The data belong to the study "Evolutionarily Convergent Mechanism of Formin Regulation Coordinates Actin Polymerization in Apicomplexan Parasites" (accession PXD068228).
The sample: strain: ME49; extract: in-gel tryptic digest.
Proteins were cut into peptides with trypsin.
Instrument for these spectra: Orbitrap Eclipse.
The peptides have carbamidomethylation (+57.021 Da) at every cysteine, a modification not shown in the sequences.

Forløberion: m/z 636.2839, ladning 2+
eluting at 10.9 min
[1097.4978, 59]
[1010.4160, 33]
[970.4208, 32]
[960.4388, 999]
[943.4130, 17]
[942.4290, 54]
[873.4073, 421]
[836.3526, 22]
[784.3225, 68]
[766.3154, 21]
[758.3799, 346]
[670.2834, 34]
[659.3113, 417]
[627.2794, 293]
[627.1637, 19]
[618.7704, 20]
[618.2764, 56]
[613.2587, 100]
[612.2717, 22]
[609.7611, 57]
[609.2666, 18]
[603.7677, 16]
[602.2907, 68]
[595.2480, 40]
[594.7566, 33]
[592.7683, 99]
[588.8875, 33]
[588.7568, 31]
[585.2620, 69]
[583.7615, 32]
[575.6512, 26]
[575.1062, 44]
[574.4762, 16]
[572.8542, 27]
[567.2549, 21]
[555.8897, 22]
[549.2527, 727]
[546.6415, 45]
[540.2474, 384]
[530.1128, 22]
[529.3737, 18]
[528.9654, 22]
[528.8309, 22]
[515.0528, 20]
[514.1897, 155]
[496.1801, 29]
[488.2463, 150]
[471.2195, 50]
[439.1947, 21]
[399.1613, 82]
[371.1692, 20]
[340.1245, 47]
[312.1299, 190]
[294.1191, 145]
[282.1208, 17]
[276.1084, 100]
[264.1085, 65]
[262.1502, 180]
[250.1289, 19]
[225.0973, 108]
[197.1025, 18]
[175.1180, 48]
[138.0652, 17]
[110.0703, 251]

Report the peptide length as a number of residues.
The peptide has 12 residues.

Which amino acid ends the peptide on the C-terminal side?
It is arginine (R).

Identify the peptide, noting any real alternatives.
SSHSDVGNPESR - 99%

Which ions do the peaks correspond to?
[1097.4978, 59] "y10"
[1010.4160, 33] "b10"
[970.4208, 32] "?"
[960.4388, 999] "y9"
[943.4130, 17] "y9-NH3"
[942.4290, 54] "y9-H2O"
[873.4073, 421] "y8"
[836.3526, 22] "?"
[784.3225, 68] "b8"
[766.3154, 21] "b8-H2O"
[758.3799, 346] "y7"
[670.2834, 34] "b7"
[659.3113, 417] "y6"
[627.2794, 293] "precursor-H2O 2+"
[627.1637, 19] "?"
[618.7704, 20] "?"
[618.2764, 56] "?"
[613.2587, 100] "b6"
[612.2717, 22] "?"
[609.7611, 57] "?"
[609.2666, 18] "?"
[603.7677, 16] "?"
[602.2907, 68] "y5"
[595.2480, 40] "b6-H2O"
[594.7566, 33] "?"
[592.7683, 99] "y11 2+"
[588.8875, 33] "?"
[588.7568, 31] "?"
[585.2620, 69] "y5-NH3"
[583.7615, 32] "y11-H2O 2+"
[575.6512, 26] "?"
[575.1062, 44] "?"
[574.4762, 16] "?"
[572.8542, 27] "?"
[567.2549, 21] "?"
[555.8897, 22] "?"
[549.2527, 727] "y10 2+"
[546.6415, 45] "?"
[540.2474, 384] "y10-H2O 2+"
[530.1128, 22] "?"
[529.3737, 18] "?"
[528.9654, 22] "?"
[528.8309, 22] "?"
[515.0528, 20] "?"
[514.1897, 155] "b5"
[496.1801, 29] "b5-H2O"
[488.2463, 150] "y4"
[471.2195, 50] "y4-NH3"
[439.1947, 21] "int HSDV"
[399.1613, 82] "b4"
[371.1692, 20] "a4"
[340.1245, 47] "int HSD"
[312.1299, 190] "b3"
[294.1191, 145] "b3-H2O"
[282.1208, 17] "?"
[276.1084, 100] "?"
[264.1085, 65] "?"
[262.1502, 180] "y2"
[250.1289, 19] "?"
[225.0973, 108] "int SH"
[197.1025, 18] "int SH-CO"
[175.1180, 48] "y1"
[138.0652, 17] "?"
[110.0703, 251] "immonium H"